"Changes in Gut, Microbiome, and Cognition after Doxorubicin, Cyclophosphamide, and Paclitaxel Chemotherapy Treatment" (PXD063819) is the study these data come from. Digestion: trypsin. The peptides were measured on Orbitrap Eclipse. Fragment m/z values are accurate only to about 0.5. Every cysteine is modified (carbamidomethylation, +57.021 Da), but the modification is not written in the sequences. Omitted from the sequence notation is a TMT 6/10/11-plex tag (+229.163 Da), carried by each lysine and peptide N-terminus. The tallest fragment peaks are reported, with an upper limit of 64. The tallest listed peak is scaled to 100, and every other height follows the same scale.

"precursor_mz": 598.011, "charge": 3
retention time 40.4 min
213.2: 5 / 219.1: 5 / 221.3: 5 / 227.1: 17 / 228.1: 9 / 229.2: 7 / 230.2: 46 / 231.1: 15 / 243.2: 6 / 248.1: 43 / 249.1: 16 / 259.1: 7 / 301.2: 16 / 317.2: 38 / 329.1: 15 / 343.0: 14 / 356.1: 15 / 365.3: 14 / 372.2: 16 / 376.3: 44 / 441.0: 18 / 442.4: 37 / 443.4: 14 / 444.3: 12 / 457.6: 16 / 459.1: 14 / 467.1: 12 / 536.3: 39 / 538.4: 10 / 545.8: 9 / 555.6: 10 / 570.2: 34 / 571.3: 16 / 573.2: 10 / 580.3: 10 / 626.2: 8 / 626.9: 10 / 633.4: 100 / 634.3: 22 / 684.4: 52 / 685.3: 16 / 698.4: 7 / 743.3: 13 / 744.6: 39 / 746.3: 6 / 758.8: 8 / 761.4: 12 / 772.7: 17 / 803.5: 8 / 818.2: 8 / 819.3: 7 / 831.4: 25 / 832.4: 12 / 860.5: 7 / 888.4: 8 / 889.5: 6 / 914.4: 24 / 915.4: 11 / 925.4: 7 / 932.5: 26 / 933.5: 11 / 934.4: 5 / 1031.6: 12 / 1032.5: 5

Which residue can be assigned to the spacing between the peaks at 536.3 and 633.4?
Gap: 97.1 | Match: proline (P) | Residue mass: 97.1

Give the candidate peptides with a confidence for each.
{"VLQNFTVQPCK": "99%"}

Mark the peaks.
376.3 y1
536.3 y2
633.4 y3
317.2 y3²⁺
761.4 y4
860.5 y5
329.1 b1
442.4 b2
570.2 b3
684.4 b4
831.4 b5
932.5 b6
1031.6 b7
580.3 b8²⁺
545.8 y7-H2O²⁺
301.2 a1
443.4 b2 isotope
571.3 b3 isotope
634.3 y3 isotope
685.3 b4 isotope
832.4 b5 isotope
933.5 b6 isotope
1032.5 b7 isotope

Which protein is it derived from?
Cytochrome P450 3A13 (Cyp3a13, Q64464), residues 459 to 469.

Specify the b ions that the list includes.
b1, b2, b3, b4, b5, b6, b7 and b8.

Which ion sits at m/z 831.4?
The ion observed at m/z 831.4 is b5. It represents the first 5 residues (VLQNF), charge 1+.

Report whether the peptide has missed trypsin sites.
It has none.